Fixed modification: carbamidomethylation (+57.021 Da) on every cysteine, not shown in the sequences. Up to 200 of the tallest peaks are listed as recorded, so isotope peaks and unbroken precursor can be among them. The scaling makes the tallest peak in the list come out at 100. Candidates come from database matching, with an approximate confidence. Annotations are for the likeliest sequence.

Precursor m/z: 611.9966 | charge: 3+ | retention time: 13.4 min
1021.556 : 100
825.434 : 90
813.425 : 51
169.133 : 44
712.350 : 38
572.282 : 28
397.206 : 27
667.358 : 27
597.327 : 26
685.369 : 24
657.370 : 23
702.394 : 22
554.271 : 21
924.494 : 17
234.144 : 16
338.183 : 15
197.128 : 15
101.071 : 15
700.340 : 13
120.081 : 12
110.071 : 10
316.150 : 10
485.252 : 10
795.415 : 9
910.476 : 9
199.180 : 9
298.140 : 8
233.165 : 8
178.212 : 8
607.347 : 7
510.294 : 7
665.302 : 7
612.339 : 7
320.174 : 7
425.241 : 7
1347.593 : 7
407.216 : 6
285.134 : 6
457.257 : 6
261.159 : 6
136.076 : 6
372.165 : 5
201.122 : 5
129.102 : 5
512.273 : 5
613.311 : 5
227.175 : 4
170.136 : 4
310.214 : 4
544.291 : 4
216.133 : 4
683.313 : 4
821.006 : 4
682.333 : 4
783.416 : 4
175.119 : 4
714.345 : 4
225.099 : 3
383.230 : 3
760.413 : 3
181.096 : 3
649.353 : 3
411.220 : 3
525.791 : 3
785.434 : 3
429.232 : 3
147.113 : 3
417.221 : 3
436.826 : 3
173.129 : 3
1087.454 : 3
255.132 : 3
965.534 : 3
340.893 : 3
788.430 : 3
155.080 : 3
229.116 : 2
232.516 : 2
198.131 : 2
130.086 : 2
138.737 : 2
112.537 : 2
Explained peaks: y1+ 147.113; y2+ 234.144; y3+ 397.206; y4+ 510.294; y5+ 597.327; y6+ 712.350; y7+ 825.434; y8+ 924.494; y9+ 1021.556; b2+ 201.122; b3+ 338.183; b4+ 485.252; b5+ 572.282; b6+ 685.369; b7+ 813.425; b7++ 407.216; b8+ 910.476; y1-H2O+ 129.102; y1-NH3+ 130.086; y2-H2O+ 216.133; b3-H2O+ 320.174; b5-H2O+ 554.271; b6-H2O+ 667.358; b7-H2O+ 795.415; a2+ 173.129; a4+ 457.257; a5+ 544.291; a6+ 657.370; a7+ 785.434; PV-CO internal 169.133; PV internal 197.128; SH internal 225.099; LD internal 229.116; HF internal 285.134; LDS-H2O internal 298.140; PVL internal 310.214; LDS internal 316.150; SHF internal 372.165; PVLD internal 425.241; LDSL internal 429.232; PVLDS internal 512.273; Imm-Q 101.071; Imm-H 110.071; Imm-F 120.081; Imm-Y 136.076; PV-CO internal M+1 170.136; PV internal M+1 198.131
Best hit: LSHFSLQPVLDSLYSK [99%]
Formula: C85H132N20O25 | Theoretical neutral mass: 1832.9672 Da | Mass error: +0.4 ppm | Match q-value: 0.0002

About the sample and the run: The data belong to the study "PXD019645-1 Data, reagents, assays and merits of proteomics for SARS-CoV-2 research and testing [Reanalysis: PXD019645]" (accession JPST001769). Cell line proteomes, likely fractionated for deep coverage and in part stable isotope labelled; LC-MS/MS on Orbitrap Fusion Lumos; reprocessed with MaxQuant. The proteins had been digested by trypsin. MS used: Orbitrap Fusion Lumos.